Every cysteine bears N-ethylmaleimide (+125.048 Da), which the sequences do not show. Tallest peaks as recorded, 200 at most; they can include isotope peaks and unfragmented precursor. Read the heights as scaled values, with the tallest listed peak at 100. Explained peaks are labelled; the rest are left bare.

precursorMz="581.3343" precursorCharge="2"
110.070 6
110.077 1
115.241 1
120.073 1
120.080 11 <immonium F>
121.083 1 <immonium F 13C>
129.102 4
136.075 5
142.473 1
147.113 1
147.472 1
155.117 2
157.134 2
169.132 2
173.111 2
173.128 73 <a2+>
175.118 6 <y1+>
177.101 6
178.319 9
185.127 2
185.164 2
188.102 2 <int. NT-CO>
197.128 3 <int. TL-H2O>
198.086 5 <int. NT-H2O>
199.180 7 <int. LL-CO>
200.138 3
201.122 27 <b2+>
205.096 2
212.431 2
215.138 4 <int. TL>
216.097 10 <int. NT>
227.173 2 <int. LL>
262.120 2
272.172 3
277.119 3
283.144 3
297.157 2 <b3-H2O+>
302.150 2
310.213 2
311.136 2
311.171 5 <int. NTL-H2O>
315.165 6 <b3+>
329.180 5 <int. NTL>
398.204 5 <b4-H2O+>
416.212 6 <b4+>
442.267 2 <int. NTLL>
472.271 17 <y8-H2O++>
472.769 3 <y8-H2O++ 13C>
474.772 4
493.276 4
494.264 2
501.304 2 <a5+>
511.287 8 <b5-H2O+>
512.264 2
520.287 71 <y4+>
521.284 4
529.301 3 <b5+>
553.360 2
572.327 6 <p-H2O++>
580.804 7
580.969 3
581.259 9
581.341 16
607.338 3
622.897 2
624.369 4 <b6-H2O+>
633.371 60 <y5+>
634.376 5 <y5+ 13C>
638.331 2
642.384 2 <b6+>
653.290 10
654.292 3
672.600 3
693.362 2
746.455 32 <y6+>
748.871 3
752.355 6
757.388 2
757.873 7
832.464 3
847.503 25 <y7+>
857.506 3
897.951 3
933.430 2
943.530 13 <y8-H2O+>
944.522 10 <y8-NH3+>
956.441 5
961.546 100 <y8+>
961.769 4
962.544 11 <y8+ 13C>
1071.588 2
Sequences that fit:
#1 TVNTLLPFTR - high
Modified residues: none; Explained intensity: 74%; Measured neutral mass: 1160.654 Da; Stretches of unproven order: T1-V2, P7-T9

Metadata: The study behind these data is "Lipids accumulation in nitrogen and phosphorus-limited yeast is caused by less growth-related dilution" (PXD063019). Species listed for the study: Yarrowia lipolytica and Rhodotorula toruloides. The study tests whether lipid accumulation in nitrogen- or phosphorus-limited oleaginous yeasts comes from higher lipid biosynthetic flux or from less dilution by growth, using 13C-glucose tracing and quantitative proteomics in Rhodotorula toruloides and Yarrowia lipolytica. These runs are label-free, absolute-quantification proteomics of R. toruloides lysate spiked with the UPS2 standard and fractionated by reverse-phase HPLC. Sample details: strain: IFO0880; material: cells; method: label-free data-dependent acquisition, Orbitrap Fusion Lumos. Peptides were generated by digestion with trypsin. The spectra were recorded with HCD fragmentation.